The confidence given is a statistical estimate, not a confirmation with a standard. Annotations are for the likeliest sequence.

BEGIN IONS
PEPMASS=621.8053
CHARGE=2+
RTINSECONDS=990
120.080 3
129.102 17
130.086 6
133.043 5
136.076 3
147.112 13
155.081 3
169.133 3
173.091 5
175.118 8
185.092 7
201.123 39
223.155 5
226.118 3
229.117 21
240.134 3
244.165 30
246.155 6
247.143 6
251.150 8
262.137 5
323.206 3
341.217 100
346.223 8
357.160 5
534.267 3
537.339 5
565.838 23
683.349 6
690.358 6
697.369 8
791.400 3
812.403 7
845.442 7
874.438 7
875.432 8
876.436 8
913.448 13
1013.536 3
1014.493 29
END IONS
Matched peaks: 341.217: y3, 201.123: a2, 244.165: y2, 1014.493: y9, 229.117: b2, 129.102: y1-H2O, 147.112: y1, 913.448: y8, 697.369: y6, 812.403: y7, 130.086: y1-NH3, 357.160: internal C(cam)PV, 537.339: y5, 133.043: C(cam) immonium, 323.206: y3-H2O
Interpretation: VETTDC(cam)PVPPK - firm, 99%
Formula: C53H87N13O19S | Error: -0.1 ppm | Explained intensity: 67% | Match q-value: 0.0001 | Measured neutral mass: 1241.596 Da | Residues whose order the peaks leave open: V1-E2, P7-V8

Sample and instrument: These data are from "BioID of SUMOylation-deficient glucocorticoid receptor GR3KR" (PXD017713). The analysed material came from Homo sapiens. Biotinylated proteins purified on Strep-Tactin beads, eluted with biotin, reduced, alkylated, trypsin digested, C18 cleanup; nanoLC C18 60-min gradient on Orbitrap Elite, DDA top20 CID in ion trap. Conditions of this sample: strain: Flp-In 293 T-REx; material: cells; genotype: BirA*-GR3KR SUMOylation-deficient glucocorticoid receptor (K277,293,703R), tetracycline-inducible; treatment: dexamethasone; time: 6 h; extract: Strep-Tactin biotin pull-down. The proteins underwent trypsin digestion. Mass spectrometer LTQ Orbitrap Elite, fragmentation HCD.